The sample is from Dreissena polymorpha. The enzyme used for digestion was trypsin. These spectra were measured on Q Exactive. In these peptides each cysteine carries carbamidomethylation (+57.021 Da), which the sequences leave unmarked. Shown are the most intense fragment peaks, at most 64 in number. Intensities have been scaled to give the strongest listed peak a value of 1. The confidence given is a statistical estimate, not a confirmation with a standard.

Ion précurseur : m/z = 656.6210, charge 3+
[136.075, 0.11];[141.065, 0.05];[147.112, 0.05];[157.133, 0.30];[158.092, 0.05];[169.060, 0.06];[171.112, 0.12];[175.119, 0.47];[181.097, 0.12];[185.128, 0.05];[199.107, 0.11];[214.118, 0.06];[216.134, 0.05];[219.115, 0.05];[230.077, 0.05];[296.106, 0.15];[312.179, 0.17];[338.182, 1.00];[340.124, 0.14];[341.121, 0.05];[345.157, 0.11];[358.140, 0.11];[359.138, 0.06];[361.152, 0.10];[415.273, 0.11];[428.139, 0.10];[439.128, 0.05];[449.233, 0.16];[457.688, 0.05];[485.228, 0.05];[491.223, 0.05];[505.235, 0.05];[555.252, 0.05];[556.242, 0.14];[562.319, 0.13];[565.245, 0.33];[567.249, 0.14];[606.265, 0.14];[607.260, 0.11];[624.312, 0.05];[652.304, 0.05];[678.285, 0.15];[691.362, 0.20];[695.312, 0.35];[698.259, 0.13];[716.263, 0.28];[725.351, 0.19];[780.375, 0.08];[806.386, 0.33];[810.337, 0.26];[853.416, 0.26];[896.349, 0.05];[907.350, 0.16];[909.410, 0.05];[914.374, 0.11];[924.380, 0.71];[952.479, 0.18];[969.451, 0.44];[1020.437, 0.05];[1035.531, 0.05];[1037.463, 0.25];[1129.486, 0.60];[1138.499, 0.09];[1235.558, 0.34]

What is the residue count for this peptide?
Length: 17 residues.

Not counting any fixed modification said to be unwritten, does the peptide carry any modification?
No.

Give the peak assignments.
175.119 y1
338.182 y2
567.249 y4
695.312 y5
810.337 y6
924.380 y7
1037.463 y8
1138.499 y9
1235.558 y10
358.140 b4
678.285 y5-NH3
907.350 y7-NH3
1020.437 y8-NH3
169.060 b2-NH3
340.124 b4-H2O
428.139 b5-NH3
555.252 b6-H2O
556.242 b6-NH3
716.263 b7-NH3
914.374 b9-NH3
457.688 b9-NH3++
158.092 a2
171.112 internal PT-CO
181.097 internal PT-H2O
199.107 internal PT
216.134 internal SK
230.077 internal ND
359.138 internal CPT
136.075 Y immonium

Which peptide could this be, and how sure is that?
QGGDSKCPTINDQNDYR - almost certain, 99%
Probable co-eluting peptide: AICYDELHHR/2 at m/z 657.31, with b2 185.128, y2 312.179, b3 345.157, y3 449.233, y4 562.319, y5 691.362, y6 806.386, y7 969.451, y8 1129.486